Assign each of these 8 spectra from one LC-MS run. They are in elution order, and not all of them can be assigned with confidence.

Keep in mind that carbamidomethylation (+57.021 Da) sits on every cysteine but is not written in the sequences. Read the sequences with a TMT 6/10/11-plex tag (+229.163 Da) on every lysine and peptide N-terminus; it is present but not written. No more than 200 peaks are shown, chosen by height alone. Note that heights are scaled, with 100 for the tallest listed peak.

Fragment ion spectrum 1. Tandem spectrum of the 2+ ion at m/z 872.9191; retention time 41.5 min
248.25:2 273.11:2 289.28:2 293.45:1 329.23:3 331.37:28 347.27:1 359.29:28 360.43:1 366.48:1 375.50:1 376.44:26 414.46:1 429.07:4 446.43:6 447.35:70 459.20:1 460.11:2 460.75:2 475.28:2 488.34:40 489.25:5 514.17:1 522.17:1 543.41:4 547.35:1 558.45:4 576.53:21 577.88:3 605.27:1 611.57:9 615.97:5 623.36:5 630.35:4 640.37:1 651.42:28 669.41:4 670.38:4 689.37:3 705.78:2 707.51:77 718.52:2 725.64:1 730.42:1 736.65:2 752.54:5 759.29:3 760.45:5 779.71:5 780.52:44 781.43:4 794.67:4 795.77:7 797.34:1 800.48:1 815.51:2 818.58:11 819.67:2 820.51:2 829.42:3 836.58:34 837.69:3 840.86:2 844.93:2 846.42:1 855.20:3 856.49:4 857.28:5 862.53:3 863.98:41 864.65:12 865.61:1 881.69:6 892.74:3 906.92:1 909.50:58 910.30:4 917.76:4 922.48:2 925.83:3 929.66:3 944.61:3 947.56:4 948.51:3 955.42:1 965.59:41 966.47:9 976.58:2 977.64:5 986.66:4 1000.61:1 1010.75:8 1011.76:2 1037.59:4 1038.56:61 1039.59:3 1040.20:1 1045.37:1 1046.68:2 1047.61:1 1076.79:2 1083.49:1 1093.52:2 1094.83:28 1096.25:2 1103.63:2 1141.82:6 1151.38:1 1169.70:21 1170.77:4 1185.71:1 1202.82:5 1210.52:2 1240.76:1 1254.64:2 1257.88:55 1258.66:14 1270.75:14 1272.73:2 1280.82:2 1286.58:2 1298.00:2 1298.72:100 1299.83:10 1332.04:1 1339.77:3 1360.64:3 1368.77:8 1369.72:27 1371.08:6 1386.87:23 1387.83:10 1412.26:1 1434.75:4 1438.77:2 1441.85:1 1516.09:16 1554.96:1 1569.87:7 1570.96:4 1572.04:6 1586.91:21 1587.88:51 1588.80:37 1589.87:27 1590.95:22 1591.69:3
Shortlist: {"EQ(+0.98)YEEEMEAK": 0.99}
What each peak is:
- 1298.72: b8+
- 707.51: y4+
- 447.35: y2+
- 1038.56: b6+
- 909.50: b5+
- 1257.88: y8+
- 780.52: b4+
- 965.59: y6+
- 863.98: p-H2O++
- 488.34: b2+
- 836.58: y5+
- 1094.83: y7+
- 359.29: b1+
- 651.42: b3+
- 331.37: a1+
- 1369.72: b9+
- 376.44: y1+
- 1386.87: y9+
- 1169.70: b7+
- 576.53: y3+
- 1270.75: a8+
- 818.58: y5-H2O+
- 1299.83: b8+ iso1
- 1387.83: y9+ iso1
- 966.47: y6+ iso1
- 1368.77: y9-H2O+
- 489.25: b2+ iso1
- 752.54: a4+
- 1170.77: b7+ iso1
- 781.43: b4+ iso1
- 558.45: y3-H2O+
- 947.56: y6-H2O+
- 837.69: y5+ iso1
- 1039.59: b6+ iso1
- 819.67: y5-H2O+ iso1
- 360.43: b1+ iso1

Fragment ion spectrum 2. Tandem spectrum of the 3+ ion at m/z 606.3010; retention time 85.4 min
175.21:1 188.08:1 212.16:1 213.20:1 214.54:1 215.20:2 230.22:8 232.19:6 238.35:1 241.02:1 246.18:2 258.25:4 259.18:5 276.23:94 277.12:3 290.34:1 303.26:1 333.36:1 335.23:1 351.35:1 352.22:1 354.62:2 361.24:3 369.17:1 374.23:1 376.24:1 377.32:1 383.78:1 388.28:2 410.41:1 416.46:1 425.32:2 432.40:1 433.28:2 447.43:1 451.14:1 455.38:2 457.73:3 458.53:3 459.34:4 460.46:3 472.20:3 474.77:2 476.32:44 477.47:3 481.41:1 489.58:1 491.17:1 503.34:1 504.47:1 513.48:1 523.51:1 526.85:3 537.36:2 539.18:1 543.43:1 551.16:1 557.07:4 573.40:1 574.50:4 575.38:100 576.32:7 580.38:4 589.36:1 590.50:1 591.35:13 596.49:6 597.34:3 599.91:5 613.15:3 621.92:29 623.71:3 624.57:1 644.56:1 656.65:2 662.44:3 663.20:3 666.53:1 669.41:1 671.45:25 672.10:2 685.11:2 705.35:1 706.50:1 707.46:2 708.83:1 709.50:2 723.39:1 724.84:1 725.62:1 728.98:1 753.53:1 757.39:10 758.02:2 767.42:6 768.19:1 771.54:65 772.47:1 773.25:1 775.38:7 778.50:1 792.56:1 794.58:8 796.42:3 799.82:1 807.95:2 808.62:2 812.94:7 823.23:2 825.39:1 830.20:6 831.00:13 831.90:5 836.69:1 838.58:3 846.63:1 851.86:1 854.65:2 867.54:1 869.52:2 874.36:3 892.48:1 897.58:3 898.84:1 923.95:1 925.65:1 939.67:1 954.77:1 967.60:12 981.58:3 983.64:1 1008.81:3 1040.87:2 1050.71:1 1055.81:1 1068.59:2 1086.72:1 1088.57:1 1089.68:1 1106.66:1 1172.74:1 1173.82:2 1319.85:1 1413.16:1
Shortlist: no reliable match

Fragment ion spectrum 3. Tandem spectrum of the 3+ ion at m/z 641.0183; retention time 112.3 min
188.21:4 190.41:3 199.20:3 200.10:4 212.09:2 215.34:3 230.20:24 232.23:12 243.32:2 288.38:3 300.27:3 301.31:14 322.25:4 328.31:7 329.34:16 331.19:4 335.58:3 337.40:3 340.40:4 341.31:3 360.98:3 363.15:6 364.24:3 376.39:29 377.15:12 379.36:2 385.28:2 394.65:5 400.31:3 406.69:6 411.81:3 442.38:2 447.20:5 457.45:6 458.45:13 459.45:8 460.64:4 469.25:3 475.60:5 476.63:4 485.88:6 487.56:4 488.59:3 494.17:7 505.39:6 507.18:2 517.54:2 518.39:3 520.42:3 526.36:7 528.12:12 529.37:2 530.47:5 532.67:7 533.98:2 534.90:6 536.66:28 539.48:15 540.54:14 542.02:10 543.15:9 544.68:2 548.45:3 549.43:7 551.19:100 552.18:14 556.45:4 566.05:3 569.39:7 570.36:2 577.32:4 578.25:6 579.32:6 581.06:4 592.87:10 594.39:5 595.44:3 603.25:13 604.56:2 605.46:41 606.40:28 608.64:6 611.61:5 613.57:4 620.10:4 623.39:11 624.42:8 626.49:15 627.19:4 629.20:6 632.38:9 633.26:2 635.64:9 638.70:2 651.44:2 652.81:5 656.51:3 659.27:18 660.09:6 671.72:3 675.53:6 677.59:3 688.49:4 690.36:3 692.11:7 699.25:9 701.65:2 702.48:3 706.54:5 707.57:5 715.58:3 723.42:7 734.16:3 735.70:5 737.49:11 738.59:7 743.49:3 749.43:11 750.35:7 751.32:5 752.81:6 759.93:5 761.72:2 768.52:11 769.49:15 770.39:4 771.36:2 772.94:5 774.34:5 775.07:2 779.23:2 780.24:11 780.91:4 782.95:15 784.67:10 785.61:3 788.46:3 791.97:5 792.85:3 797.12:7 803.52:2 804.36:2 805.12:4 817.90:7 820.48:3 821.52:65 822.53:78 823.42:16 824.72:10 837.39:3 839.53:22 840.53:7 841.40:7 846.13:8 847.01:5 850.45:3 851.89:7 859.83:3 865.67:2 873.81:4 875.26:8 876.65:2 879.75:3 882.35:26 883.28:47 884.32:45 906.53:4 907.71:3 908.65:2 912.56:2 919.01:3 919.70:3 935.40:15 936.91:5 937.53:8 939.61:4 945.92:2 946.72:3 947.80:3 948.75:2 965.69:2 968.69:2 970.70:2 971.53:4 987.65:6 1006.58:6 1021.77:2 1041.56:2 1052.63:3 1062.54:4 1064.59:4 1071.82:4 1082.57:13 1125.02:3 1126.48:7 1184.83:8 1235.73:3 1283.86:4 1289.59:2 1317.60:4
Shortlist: unknown

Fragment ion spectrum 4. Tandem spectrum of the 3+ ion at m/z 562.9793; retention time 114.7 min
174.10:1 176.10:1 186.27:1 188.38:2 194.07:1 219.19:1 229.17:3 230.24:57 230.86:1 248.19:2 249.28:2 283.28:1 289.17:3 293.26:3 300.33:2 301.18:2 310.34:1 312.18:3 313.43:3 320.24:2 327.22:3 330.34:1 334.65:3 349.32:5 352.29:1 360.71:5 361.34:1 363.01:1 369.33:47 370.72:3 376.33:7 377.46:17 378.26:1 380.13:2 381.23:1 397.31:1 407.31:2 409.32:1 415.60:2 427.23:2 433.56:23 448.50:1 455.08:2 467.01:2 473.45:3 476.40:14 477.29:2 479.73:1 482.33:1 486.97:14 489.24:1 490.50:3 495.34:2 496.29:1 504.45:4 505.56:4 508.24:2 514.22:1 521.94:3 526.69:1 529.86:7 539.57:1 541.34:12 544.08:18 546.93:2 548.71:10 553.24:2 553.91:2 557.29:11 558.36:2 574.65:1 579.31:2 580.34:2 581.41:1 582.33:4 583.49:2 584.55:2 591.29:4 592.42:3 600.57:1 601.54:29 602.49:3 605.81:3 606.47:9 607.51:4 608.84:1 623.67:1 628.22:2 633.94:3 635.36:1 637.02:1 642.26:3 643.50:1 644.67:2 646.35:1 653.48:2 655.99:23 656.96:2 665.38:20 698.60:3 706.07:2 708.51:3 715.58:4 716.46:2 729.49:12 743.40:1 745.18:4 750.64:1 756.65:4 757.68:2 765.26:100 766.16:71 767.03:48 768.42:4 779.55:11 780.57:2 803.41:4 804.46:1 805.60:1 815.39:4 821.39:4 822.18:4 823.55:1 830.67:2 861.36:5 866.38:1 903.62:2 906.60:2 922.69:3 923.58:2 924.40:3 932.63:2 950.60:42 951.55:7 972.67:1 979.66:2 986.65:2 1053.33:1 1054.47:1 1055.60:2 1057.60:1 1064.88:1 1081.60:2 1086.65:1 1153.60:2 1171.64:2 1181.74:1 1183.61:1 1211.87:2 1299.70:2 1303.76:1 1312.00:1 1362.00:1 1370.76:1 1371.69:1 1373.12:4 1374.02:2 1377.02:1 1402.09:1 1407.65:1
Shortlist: {"FVMTIENPAGK + a sodium ion in place of a proton (+21.982 Da) (site open)": 0.90}
What each peak is:
- 601.54: y4+
- 655.99: y10++
- 433.56: y2+
- 544.08: b7++
- 377.46: b1+
- 476.40: b2+
- 486.97: b6++
- 557.29: p-H2O+++
- 606.47: y9++
- 376.33: y1+
- 504.45: y3+
- 715.58: y5+
- 490.50: y7++
- 708.51: b4+
- 602.49: y4+ iso1
- 1211.87: y9+
- 477.29: b2+ iso1
- 716.46: y5+ iso1
- 378.26: b1+ iso1

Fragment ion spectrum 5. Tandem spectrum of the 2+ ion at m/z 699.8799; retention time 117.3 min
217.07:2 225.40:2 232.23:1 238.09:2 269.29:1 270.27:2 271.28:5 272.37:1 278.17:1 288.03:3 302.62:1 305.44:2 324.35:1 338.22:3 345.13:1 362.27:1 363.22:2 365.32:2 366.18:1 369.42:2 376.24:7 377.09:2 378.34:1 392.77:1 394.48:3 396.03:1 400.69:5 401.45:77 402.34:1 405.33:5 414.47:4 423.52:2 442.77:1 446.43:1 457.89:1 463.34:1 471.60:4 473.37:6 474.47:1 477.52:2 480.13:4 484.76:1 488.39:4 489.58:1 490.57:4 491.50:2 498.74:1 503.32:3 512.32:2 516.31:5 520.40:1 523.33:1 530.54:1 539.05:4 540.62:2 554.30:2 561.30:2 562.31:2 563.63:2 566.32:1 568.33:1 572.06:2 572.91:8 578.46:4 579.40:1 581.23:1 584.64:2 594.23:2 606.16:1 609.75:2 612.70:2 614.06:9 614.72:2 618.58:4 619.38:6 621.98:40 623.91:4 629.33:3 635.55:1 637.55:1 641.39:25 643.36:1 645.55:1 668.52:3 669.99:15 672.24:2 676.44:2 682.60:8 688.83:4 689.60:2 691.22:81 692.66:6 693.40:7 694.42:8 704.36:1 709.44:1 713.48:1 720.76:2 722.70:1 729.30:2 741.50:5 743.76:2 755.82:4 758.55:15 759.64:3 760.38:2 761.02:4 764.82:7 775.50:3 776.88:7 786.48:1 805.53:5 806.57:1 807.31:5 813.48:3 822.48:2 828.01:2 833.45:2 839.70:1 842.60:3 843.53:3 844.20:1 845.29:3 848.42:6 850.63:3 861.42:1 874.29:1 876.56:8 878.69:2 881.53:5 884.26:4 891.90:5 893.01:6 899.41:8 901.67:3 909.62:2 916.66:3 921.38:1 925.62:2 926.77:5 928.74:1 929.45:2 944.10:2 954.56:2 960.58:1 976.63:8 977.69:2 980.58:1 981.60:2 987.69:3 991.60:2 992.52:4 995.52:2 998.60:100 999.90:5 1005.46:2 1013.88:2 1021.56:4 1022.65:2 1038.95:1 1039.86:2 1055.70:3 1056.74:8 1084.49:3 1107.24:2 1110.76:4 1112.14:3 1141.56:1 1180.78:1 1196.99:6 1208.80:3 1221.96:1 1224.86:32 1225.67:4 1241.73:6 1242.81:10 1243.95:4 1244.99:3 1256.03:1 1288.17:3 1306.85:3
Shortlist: {"IFEGANDILR with a sodium ion in place of a proton (+21.982 Da) (unlocalised)": 0.90}
What each peak is:
- 998.60: b7+
- 691.22: p-H2O++
- 401.45: y3+
- 1224.86: b9+
- 641.39: b3+
- 758.55: y7+
- 1056.74: y9+
- 516.31: y4+
- 271.28: y2-NH3+
- 490.57: b2+
- 1225.67: b9+ iso1
- 759.64: y7+ iso1
- 909.62: y8+
- 270.27: y2-H2O+
- 402.34: y3+ iso1

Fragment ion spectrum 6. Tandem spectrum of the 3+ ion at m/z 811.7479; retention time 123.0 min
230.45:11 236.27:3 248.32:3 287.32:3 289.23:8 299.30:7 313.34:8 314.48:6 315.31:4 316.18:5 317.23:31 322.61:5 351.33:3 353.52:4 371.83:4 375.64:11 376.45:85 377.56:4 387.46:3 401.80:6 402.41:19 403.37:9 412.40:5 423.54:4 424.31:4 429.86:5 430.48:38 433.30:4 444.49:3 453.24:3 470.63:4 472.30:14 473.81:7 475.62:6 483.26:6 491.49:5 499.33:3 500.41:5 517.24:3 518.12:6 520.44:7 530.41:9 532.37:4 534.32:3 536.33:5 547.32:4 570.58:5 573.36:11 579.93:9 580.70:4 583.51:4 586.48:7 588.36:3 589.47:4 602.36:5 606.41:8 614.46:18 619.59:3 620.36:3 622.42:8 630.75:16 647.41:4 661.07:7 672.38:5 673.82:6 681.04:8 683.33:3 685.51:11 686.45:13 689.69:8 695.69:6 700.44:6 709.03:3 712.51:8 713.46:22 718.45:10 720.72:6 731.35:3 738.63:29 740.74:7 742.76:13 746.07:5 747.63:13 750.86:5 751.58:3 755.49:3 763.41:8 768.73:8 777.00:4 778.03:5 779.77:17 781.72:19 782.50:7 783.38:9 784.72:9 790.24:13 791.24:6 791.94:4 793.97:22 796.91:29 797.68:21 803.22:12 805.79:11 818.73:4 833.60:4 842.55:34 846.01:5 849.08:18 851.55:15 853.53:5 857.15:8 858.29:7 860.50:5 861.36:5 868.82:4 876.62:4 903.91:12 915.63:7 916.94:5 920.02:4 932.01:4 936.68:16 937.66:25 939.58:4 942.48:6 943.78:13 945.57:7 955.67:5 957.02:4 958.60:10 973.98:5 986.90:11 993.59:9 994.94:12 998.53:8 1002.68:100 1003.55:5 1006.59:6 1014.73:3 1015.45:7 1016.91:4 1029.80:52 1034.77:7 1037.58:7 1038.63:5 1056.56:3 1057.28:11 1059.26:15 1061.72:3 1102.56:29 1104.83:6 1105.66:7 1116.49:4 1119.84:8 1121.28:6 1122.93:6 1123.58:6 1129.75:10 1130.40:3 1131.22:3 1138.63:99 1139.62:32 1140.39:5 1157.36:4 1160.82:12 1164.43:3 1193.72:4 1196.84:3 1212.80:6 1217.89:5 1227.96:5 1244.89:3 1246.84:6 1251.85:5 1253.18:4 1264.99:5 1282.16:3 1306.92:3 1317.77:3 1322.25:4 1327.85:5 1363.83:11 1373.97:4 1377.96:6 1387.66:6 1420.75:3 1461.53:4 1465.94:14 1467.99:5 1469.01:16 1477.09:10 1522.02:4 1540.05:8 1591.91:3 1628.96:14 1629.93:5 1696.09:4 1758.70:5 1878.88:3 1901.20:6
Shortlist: none found

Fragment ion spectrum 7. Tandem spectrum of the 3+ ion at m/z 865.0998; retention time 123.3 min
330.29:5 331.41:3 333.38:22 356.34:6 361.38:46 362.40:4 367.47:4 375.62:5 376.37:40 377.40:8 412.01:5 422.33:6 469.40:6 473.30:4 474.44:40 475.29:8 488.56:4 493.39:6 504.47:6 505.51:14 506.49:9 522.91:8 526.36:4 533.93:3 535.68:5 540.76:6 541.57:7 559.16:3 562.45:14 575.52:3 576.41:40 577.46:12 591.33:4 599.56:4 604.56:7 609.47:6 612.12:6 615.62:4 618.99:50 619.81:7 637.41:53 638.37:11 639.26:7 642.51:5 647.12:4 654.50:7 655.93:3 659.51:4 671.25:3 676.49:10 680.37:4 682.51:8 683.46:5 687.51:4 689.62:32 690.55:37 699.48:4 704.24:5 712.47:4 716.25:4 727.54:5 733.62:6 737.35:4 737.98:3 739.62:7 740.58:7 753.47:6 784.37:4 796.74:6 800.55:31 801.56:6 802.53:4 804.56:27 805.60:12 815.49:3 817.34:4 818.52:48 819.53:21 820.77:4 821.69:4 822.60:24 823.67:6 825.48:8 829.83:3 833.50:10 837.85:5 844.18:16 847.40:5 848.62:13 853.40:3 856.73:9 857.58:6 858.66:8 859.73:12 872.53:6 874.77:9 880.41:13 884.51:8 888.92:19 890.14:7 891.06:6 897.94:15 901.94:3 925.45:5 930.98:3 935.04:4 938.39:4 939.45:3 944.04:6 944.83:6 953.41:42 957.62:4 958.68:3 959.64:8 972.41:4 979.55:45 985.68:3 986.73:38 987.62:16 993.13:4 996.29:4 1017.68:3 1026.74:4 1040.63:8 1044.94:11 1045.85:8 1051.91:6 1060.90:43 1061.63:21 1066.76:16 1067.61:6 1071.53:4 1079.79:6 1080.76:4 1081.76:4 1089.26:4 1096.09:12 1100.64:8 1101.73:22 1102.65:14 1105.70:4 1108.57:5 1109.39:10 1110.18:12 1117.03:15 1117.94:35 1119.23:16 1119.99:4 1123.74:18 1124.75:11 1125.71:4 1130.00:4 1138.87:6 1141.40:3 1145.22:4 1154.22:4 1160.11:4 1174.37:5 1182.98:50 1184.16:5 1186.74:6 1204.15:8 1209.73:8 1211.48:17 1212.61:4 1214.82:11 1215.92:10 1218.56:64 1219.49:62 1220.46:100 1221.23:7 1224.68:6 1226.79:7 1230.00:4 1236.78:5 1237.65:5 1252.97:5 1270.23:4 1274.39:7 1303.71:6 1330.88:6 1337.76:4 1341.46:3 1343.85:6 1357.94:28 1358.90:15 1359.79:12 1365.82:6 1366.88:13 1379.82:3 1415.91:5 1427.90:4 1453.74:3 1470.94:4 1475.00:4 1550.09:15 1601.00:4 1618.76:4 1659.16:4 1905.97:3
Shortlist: {"MLYYGENQELGPEEIAEK with a sodium ion in place of a proton (+21.982 Da); the site is not settled": 0.90}
What each peak is:
- 637.41: b3+
- 818.52: y5+
- 361.38: b1+
- 1060.90: y16++
- 953.41: b14++
- 576.41: y3+
- 376.37: y1+
- 474.44: b2+
- 986.73: b6+
- 690.55: b9++
- 689.62: y4+
- 800.55: b4+
- 804.56: y12++
- 333.38: a1+
- 1101.73: y8+
- 819.53: y5+ iso1
- 987.62: b6+ iso1
- 1117.03: y17++
- 505.51: y2+
- 1102.65: y8+ iso1
- 577.46: y3+ iso1
- 638.37: b3+ iso1
- 1044.94: y7+ or b16++
- 1214.82: y9+
- 1215.92: y9+ iso1
- 522.91: y7++
- 475.29: b2+ iso1
- 377.40: y1+ iso1
- 609.47: a3+
- 1365.82: y10+
- 362.40: b1+ iso1
- 1379.82: b9+

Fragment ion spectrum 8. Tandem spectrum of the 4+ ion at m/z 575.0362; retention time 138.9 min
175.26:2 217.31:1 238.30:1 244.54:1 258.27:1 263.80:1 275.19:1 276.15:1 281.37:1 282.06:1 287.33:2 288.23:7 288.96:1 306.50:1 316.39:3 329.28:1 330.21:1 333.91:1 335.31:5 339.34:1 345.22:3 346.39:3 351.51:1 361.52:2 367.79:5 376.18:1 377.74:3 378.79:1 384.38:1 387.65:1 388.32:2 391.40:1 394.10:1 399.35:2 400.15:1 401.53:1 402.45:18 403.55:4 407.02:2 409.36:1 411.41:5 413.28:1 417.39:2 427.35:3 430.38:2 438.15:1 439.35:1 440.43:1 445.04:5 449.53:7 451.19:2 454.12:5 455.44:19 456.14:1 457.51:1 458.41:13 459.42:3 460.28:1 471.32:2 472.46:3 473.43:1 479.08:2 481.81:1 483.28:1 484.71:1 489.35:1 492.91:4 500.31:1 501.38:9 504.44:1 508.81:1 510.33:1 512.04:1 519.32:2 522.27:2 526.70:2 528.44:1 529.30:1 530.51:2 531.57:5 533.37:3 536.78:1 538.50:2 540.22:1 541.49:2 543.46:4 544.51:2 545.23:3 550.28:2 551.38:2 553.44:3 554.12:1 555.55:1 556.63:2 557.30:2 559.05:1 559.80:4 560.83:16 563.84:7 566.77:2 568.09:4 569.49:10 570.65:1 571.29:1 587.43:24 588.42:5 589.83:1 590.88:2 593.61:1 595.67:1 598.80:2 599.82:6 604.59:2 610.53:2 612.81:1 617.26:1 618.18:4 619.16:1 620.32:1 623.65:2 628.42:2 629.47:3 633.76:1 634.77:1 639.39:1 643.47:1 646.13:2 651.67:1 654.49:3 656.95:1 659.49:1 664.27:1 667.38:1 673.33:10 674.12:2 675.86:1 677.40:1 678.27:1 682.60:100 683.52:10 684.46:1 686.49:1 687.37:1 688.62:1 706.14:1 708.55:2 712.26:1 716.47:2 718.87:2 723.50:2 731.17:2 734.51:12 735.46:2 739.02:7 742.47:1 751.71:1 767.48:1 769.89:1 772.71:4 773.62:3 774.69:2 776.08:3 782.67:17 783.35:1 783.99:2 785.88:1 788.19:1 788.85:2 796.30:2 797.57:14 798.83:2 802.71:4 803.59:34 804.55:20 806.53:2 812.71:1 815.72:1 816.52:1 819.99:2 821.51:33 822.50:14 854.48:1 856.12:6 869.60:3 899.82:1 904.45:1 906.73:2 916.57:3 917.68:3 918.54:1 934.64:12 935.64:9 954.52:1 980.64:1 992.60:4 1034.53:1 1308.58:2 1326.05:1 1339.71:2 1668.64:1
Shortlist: {"VEEFSLPDALNEGQVQVR plus a calcium ion in place of two protons (+37.947 Da), site not determined": 0.90}
What each peak is:
- 682.60: y12++
- 803.59: b5-H2O+
- 821.51: b5+
- 587.43: b3+
- 804.55: b5-H2O+ iso1
- 402.45: y3+
- 782.67: y14++
- 822.50: b5+ iso1
- 797.57: y7-H2O+ or b12-H2O++
- 458.41: b2+
- 734.51: b4+
- 934.64: b6+
- 569.49: b3-H2O+
- 673.33: y12-H2O++
- 935.64: b6+ iso1
- 501.38: y4+
- 739.02: y13++
- 856.12: y15++
- 588.42: b3+ iso1
- 403.55: y3+ iso1
- 629.47: y5+
- 916.57: b6-H2O+
- 459.42: b2+ iso1
- 806.53: b12++
- 735.46: b4+ iso1
- 430.38: a2+
- 570.65: b3-H2O+ iso1

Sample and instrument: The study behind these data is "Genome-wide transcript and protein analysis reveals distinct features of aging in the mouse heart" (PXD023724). The material is from Mus musculus. Sample details: strain: Diversity Outbred; material: heart; mixed in run: 10 mice of ages 6, 12 and 18 months, both sexes. Peptides were generated by digestion with trypsin. The peptide ions were fragmented by CID; the mass spectrometer was Orbitrap Fusion. Fragment tolerance: 0.5 m/z.